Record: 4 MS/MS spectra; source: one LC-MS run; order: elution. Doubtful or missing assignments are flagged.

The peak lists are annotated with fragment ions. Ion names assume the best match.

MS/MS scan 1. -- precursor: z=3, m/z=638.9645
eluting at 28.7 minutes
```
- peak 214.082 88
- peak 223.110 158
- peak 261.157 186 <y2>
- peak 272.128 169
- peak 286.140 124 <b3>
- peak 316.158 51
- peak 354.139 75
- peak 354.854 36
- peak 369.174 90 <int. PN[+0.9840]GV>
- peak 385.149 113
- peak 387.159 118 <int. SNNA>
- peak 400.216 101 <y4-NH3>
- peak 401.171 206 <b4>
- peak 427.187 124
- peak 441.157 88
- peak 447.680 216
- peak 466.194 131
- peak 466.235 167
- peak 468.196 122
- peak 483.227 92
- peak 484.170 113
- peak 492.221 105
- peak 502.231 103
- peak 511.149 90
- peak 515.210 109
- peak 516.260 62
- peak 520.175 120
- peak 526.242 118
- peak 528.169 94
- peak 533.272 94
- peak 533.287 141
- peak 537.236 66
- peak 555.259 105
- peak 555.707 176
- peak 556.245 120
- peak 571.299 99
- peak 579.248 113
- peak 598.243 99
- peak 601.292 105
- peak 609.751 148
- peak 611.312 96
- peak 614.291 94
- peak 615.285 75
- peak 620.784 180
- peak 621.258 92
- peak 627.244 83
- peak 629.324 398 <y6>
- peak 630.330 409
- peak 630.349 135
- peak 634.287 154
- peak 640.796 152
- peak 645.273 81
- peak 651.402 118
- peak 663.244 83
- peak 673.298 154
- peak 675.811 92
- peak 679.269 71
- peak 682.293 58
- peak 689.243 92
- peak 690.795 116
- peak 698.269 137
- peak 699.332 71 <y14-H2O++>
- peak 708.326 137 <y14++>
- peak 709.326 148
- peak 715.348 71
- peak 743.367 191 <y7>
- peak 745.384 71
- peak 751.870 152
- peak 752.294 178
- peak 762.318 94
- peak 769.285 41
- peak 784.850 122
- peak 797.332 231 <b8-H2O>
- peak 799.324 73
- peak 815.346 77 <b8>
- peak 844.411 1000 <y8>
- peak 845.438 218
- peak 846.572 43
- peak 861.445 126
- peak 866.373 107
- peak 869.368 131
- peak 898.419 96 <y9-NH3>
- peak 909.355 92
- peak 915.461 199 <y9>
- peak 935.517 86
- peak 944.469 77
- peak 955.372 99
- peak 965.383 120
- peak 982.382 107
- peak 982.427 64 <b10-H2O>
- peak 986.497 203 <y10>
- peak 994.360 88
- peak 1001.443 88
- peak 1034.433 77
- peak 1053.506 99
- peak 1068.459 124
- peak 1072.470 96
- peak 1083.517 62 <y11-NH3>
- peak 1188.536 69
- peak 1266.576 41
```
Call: DGLDVNSNNAATNPN[+0.9840]GVNK
Posterior probability: 0.95
PTMs: deamidation on N15
Monoisotopic mass: 1913.8715 Da
Intensity explained: 28%
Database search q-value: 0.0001

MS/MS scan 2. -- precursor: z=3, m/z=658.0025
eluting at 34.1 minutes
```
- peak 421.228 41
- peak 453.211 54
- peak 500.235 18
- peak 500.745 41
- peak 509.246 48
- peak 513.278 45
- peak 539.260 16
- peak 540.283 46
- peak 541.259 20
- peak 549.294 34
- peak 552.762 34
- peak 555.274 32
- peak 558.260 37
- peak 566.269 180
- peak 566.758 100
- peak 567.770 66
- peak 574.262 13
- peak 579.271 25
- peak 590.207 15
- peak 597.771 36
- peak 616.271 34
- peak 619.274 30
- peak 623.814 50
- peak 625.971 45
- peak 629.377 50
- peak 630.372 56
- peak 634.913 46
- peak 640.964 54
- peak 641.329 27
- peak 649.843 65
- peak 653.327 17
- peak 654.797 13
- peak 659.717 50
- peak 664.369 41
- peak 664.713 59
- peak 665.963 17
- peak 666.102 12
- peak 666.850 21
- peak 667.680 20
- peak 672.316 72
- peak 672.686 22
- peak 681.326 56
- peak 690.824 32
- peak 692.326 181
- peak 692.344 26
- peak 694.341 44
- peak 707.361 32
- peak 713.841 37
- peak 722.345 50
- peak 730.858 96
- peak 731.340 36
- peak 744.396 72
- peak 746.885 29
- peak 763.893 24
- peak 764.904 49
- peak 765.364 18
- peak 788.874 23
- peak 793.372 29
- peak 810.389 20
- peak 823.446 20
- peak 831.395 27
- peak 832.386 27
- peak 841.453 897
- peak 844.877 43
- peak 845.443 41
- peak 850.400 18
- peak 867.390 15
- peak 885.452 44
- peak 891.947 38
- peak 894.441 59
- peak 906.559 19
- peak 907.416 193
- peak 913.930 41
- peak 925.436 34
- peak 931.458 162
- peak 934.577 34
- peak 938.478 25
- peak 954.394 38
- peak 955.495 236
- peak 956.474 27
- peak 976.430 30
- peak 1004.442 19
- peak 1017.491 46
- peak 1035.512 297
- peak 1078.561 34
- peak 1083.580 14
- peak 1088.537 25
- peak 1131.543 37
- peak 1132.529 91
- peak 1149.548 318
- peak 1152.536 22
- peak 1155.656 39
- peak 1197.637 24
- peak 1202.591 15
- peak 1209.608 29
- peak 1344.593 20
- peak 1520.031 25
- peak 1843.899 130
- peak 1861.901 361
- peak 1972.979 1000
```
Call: none found

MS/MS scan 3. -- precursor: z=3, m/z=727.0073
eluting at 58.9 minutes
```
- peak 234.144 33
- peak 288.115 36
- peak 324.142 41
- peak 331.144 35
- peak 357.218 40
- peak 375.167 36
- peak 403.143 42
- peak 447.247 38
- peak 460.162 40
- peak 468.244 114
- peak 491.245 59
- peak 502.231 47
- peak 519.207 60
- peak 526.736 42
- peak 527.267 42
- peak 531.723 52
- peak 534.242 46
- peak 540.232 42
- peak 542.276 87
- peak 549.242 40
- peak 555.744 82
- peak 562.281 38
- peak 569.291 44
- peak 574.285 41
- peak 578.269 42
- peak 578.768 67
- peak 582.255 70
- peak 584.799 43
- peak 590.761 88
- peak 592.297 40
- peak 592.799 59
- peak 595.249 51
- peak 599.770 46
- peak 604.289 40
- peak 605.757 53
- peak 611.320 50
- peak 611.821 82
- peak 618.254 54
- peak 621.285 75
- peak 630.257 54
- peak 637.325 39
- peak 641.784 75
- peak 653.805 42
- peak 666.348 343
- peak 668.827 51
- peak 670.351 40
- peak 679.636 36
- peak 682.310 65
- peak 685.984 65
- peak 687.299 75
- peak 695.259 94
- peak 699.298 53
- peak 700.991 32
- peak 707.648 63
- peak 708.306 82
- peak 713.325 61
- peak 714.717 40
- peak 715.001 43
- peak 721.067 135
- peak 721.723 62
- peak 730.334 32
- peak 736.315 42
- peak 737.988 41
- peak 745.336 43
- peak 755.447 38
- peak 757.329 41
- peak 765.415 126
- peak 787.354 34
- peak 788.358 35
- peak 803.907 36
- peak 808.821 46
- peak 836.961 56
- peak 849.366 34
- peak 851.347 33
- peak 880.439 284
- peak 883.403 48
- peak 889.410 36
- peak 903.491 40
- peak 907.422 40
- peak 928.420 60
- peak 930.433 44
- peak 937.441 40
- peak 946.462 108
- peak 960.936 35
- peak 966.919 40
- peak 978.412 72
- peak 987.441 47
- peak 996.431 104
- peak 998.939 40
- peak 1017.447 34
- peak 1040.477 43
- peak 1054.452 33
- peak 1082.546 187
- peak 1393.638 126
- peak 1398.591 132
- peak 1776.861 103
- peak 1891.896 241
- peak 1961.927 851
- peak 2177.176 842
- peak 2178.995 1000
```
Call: not identified

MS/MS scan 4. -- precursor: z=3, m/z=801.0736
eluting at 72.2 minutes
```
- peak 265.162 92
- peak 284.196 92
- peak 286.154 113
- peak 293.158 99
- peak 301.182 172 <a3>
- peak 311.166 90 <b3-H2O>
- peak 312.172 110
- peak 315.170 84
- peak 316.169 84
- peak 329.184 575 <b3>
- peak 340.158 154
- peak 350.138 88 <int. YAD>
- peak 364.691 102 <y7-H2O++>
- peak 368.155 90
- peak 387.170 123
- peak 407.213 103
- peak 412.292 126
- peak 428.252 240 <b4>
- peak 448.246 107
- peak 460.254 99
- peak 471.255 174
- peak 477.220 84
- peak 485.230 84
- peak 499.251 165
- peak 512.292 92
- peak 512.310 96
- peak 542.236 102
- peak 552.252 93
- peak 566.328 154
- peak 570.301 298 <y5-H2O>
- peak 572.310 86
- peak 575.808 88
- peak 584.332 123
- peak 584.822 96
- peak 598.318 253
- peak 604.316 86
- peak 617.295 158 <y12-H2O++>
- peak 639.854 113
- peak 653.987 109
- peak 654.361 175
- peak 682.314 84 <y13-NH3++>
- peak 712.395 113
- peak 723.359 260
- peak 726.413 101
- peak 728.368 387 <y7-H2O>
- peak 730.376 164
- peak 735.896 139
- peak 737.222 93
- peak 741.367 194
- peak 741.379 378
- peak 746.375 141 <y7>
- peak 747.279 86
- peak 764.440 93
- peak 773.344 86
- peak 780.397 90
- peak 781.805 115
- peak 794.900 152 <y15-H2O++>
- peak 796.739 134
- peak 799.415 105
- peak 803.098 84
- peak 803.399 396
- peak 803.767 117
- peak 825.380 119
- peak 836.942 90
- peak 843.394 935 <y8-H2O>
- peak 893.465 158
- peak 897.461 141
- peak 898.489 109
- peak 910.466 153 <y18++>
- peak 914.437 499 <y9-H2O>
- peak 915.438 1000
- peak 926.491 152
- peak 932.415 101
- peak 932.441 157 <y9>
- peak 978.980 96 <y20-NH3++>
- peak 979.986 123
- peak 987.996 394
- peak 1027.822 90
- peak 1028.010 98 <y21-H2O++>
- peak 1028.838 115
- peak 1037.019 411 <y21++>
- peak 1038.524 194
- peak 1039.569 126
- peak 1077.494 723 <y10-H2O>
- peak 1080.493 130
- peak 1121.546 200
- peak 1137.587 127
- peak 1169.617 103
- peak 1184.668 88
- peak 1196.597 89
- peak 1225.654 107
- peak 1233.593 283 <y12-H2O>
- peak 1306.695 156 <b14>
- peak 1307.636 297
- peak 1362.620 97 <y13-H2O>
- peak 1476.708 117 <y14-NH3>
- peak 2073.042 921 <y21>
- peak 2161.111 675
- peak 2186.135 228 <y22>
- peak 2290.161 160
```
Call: NTLVN[-17.0265]GGGVILEGVYADGTPNTTR
Posterior probability: 0.35
Other possibilities: none of these (confidence 0.65)

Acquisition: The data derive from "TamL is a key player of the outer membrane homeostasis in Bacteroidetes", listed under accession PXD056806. Sample: Flavobacterium johnsoniae. Recorded for this sample: medium: CYE medium. Enzymatic digestion was performed using trypsin. Measured on timsTOF Pro.